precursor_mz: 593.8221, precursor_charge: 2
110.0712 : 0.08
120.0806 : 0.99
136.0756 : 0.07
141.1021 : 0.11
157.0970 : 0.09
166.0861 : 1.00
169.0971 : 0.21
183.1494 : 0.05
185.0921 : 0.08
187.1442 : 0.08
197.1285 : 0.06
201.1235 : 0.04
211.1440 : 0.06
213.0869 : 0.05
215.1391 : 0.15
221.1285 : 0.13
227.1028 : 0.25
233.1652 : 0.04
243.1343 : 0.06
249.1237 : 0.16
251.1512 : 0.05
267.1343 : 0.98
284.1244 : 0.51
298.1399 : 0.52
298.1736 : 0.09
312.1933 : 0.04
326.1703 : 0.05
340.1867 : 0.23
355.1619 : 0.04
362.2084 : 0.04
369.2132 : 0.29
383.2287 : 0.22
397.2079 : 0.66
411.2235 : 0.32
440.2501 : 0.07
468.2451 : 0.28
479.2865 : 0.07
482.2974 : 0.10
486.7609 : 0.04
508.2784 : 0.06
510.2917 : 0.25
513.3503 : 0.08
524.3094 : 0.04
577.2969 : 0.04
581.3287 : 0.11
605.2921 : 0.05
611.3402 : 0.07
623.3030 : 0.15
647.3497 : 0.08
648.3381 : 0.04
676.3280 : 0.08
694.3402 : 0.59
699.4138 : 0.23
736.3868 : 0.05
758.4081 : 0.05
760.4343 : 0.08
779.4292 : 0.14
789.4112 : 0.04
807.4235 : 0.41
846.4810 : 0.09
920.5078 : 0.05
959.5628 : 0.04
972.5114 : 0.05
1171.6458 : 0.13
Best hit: APEIPADIITF
Estimated confidence: high
Molecular formula: C56H87N11O17
Monoisotopic mass: 1185.6281 Da
Mass error: +1.3 ppm
Bond coverage: 8 of 10
Neutral mass: 1185.630 Da
Specificity: one end was not made by the enzyme
Marked peaks:
| m/z | ion |
|---|---|
| 166.0861 | y1 |
| 267.1343 | y2 |
| 169.0971 | b2 |
| 298.1399 | b3 |
| 411.2235 | b4 |
| 508.2784 | b5 |
| 694.3402 | b7 |
| 807.4235 | b8 |
| 920.5078 | b9 |
| 249.1237 | y2-H2O |
| 362.2084 | y3-H2O |
| 758.4081 | y7-H2O |
| 676.3280 | b7-H2O |
| 789.4112 | b8-H2O |
| 141.1021 | a2 |
| 383.2287 | a4 |
| 779.4292 | a8 |
| 183.1494 | internal IP-CO |
| 187.1442 | internal IT-CO |
| 197.1285 | internal IT-H2O |
| 211.1440 | internal IP |
| 215.1391 | internal IT |
| 227.1028 | internal PE |
| 243.1343 | internal EI |
| 284.1244 | internal PAD |
| 340.1867 | internal PEI |
| 397.2079 | internal IPAD |
| 510.2917 | internal PADII |
| 611.3402 | internal PADIIT |
| 623.3030 | internal PEIPAD |
| 120.0806 | immonium F |

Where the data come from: The proteins had been digested by trypsin. Run on Orbitrap Exploris 480, fragmented with HCD.